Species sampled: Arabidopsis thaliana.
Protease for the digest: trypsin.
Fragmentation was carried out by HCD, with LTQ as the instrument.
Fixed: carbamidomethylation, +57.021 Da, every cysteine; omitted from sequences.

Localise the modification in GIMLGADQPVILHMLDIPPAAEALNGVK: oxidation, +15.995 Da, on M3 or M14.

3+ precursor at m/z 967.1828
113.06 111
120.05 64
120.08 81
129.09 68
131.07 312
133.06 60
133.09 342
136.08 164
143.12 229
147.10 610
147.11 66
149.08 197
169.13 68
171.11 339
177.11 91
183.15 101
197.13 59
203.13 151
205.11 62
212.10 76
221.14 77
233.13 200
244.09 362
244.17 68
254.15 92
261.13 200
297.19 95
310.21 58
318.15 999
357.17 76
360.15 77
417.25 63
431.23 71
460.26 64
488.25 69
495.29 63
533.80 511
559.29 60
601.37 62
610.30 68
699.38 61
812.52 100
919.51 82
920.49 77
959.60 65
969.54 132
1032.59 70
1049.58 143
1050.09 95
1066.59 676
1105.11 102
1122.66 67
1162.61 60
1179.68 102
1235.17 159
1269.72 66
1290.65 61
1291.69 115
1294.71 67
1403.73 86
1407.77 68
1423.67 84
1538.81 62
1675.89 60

There is a fit between b3 at 318.15, y24^2 at 1235.17 and y25^2 at 1291.69 and M3, and none between b3 at 318.15, y24^2 at 1235.17 and y25^2 at 1291.69 and M14. The answer is M3, corresponding to GIM[Oxidation]LGADQPVILHMLDIPPAAEALNGVK.

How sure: high, 99%
Ion assignments:
318.15,b3
1066.59,y11
533.80,y11^2
244.09,internal DQ
171.11,b2
143.12,a2
233.13,internal IM[Oxidation]-CO
261.13,internal IM[Oxidation]
1235.17,y24^2
969.54,y10
1291.69,y25^2
1105.11,y21-NH3^2
1179.68,y12
254.15,b3-CH4SO
357.17,internal LGAD
431.23,b4
488.25,b5
169.13,internal PV-CO
1294.71,y13
147.11,y1
460.26,a5
495.29,b6-CH4SO
417.25,y4
601.37,y6
1538.81,y15
1290.65,b25-NH3^2
1162.61,y22-NH3^2
1675.89,y16
559.29,b6
197.13,internal PV
310.21,internal PVI